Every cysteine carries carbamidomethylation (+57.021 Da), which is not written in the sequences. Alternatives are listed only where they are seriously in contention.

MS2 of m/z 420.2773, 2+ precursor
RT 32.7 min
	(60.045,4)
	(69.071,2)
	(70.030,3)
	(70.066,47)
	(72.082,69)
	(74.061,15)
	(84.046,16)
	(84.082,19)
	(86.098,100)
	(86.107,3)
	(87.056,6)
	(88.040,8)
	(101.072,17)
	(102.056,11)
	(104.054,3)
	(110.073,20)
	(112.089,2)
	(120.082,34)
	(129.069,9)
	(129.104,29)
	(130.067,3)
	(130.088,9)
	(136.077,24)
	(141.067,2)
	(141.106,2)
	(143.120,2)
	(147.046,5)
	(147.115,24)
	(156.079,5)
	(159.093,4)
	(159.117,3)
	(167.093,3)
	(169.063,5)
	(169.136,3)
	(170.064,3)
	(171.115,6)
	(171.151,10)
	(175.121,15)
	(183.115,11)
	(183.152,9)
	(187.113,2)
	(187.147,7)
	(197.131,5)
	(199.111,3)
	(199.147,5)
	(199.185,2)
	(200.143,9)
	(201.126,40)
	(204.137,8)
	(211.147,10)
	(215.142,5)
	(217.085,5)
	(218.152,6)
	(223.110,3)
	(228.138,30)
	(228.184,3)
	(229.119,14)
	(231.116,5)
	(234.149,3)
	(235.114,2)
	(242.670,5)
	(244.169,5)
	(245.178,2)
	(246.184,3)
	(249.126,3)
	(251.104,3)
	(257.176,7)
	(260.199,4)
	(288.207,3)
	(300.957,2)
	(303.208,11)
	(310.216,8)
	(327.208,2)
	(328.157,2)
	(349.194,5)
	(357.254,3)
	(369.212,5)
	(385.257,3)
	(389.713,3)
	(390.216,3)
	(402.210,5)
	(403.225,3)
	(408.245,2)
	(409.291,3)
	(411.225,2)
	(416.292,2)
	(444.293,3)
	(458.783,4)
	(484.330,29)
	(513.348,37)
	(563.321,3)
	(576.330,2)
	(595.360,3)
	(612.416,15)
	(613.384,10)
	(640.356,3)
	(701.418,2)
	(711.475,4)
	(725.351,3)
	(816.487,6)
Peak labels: 147.115: y1, 204.137: y2, 303.208: y3, 416.292: y4, 513.348: y5, 257.176: y5 2+, 612.416: y6, 129.069: b2, 228.138: b3, 327.208: b4, 129.104: y1-H2O, 130.088: y1-NH3, 187.113: y2-NH3, 101.072: a2, 200.143: a3, 143.120: int(AV-CO), 169.136: int(VP-CO), 171.115: int(AV), 171.151: int(VV-CO), 183.152: int(PL-CO), 197.131: int(VP), 199.147: int(VV), 211.147: int(PL), 310.216: int(VPL), 70.066: imm. P, 72.082: imm. V, 84.082: imm. K-NH3, 86.098: imm. L/I
Leading candidate: GAVVPLVGK (0.99)
Mods: none
Precursor error: +14.8 ppm
Share of listed intensity explained: 53%
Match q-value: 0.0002
Organism: Homo sapiens
Precursor neutral mass: 838.540 Da
Stretches of unproven order: G1-A2

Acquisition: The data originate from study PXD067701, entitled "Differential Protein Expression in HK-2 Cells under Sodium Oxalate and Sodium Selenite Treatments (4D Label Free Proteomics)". The sample was sourced from Homo sapiens. Peptides were generated by digestion with trypsin. Recorded with HCD fragmentation (instrument: Q Exactive).